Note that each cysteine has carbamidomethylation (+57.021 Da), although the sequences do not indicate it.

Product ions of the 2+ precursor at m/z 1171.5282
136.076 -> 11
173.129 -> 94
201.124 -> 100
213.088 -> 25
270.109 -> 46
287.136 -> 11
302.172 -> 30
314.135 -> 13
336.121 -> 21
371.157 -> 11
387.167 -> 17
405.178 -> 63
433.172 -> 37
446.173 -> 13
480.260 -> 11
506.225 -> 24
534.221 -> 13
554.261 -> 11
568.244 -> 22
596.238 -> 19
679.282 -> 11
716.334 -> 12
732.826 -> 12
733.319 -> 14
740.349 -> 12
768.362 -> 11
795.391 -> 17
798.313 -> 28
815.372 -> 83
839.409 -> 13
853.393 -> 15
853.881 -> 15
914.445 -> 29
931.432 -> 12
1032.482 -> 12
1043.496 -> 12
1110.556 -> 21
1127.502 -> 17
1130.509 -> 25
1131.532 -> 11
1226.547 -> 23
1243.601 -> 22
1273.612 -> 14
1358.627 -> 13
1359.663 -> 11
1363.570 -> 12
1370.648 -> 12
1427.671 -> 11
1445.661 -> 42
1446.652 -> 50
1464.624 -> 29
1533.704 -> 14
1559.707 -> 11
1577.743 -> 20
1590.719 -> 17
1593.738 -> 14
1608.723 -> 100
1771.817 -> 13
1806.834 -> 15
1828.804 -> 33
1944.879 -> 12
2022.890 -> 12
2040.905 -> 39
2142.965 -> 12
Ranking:
#1 TVTPDGYYSDLSEVHTLQMEG (confidence 99%)
Precursor mass error: -0.1 ppm
Share of listed intensity explained: 60%
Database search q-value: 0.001
From protein: Sortilin-related receptor (LOC113495973, A0A7E5VR08)
Termini: one end was not made by the enzyme
Peak annotations: 136.076 Y immonium; 173.129 a2; 201.124 b2; 213.088 int PD; 270.109 int PDG; 302.172 b3; 314.135 int TPD; 336.121 y3; 371.157 int TPDG; 433.172 int PDGY; 446.173 y4-H2O; 480.260 int HTLQ; 596.238 int PDGYY; 716.334 b7-H2O; 815.372 y7; 914.445 y8; 1043.496 y9; 1130.509 y10; 1243.601 y11; 1358.627 y12; 1445.661 y13; 1446.652 y13 13C; 1590.719 y14-H2O; 1608.723 y14; 1828.804 y16; 2022.890 y18-H2O; 2040.905 y18

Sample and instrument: Species listed for the study: Spodoptera frugiperda and Trichoplusia ni. Sample details: strain: High Five; material: cells; extract: tryptic peptides, high pH reversed-phase prefractionated; method: MaxQuant Andromeda peak list, HCD FTMS. The peptides result from digestion with trypsin. Peaks come from MaxQuant's processed lists, in which most multiply charged fragments are given as 1+.